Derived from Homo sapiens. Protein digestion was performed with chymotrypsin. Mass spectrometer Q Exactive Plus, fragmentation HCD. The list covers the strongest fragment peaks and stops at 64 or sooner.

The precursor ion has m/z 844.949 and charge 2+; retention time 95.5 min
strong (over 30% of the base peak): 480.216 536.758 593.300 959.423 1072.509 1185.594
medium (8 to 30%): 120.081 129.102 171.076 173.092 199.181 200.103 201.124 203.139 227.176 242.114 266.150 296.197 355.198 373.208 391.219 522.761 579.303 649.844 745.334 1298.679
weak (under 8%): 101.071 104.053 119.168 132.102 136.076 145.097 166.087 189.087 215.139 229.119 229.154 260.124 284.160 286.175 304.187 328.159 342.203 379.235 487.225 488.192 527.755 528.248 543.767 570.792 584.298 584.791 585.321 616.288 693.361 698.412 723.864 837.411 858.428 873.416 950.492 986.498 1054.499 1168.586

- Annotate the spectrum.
    132.102 y1 +L
  203.139 y2 +A
  304.187 y3 +T
  391.219 y4 +S
  200.103 b2 +AQ
  328.159 b3 +Q
  488.192 b4 +C[Carbamidomethyl]
  616.288 b5 +K
  745.334 b6 +E
  959.423 b8 +VD
  480.216 b8++
  1072.509 b9 +I
  536.758 b9++
  1185.594 b10 +L
  593.300 b10++
  1298.679 b11 +I
  649.844 b11++
  693.361 b12++ +S
  286.175 y3-H2O
  373.208 y4-H2O
  1054.499 b9-H2O
  527.755 b9-H2O++
  528.248 b9-NH3++
  584.298 b10-H2O++
  584.791 b10-NH3++
  145.097 int. TA-CO
  171.076 int. ST-H2O
  173.092 int. TA
  189.087 int. ST
  199.181 int. IL-CO
  201.124 int. IS
  227.176 int. IL
  229.119 int. EV
  242.114 int. STA-H2O
  260.124 int. STA
  342.203 int. DIL
  101.071 imm. Q

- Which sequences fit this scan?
  AQQC[Carbamidomethyl]KEVDILISTAL
Estimated probability: 0.99
Could also be: n/a

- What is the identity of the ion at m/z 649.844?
  The peak at m/z 649.844 comes from b11++, that is, the first 11 residues (AQQCKEVDILI), charge 2+.

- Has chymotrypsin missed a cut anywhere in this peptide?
  1 skipped, after L10.

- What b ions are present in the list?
  b2, b3, b4, b5, b6, b8, b9, b10, b11 and b12.